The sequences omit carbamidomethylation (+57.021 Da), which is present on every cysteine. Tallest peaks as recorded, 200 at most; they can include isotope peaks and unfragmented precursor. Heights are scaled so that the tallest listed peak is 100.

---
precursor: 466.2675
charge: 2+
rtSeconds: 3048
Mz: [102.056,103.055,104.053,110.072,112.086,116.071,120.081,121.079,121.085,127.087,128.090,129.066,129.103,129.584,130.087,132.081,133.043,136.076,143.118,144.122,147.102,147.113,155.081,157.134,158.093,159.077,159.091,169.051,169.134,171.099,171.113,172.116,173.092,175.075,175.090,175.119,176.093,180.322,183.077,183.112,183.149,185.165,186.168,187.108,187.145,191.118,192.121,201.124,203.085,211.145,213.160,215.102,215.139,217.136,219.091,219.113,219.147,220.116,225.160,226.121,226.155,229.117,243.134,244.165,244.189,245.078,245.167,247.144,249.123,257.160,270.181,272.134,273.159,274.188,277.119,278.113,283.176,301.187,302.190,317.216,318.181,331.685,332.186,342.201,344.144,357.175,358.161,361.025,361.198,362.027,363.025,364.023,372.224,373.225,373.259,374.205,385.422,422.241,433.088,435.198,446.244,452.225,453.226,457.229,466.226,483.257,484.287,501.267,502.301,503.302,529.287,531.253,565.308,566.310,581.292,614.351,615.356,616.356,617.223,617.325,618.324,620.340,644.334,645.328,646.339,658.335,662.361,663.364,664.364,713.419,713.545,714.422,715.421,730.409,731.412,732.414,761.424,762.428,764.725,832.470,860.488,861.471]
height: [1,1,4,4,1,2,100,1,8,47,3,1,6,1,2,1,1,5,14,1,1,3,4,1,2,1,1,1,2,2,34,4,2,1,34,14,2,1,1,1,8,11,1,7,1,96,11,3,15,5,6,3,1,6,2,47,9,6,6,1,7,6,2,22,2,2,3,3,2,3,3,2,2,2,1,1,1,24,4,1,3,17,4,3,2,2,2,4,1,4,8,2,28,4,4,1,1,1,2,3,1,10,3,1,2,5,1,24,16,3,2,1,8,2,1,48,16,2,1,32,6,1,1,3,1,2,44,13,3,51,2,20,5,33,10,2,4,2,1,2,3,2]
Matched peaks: y1 +K = 147.113; y2 +P = 244.165; y3 +G = 301.187; y4 +A = 372.224; y5 +E = 501.267; y6 +I = 614.351; y7 +V = 713.419; y8 +F = 860.488; b2 +AF = 219.113; b3 +V = 318.181; y1-18 = 129.103; y1-17 = 130.087; y2-18 = 226.155; y3-18 = 283.176; y5-18 = 483.257; a2 = 191.118; int. GP-28 = 127.087; int. AG = 129.066; int. GP = 155.081; int. VI-28 = 185.165; int. VI = 213.160; int. IE-28 = 215.139; int. AGP = 226.121; int. IE = 243.134; int. FV = 247.144; int. VIE = 342.201; immonium E = 102.056; immonium F = 120.081; immonium F isotope = 121.085; int. GP-28 isotope = 128.090; int. VI-28 isotope = 186.168; a2 isotope = 192.121; b2 isotope = 220.116; y2 isotope = 245.167; y3 isotope = 302.190; y4 isotope = 373.225; y6 isotope = 615.356; y6 2nd isotope = 616.356; y7 isotope = 714.422; y7 2nd isotope = 715.421
Candidate peptides:
#1 AFVIEAGPK, 0.99
Calculated monoisotopic mass: 930.5175 Da
Backbone bonds with an ion: 8 of 8
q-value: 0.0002
Protein: Calcium-transporting ATPase (CHLRE_12g505350v5, A0A2K3D2Z5)
Residues the ladder does not order: none

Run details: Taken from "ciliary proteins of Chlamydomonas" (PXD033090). Sample organism: Chlamydomonas reinhardtii. The sample: strain: 21gr (CC-1690, mt+); genotype: wild type; material: cilia. The proteins had been digested by trypsin. The measurements used Q Exactive HF as the mass spectrometer and HCD for fragmentation.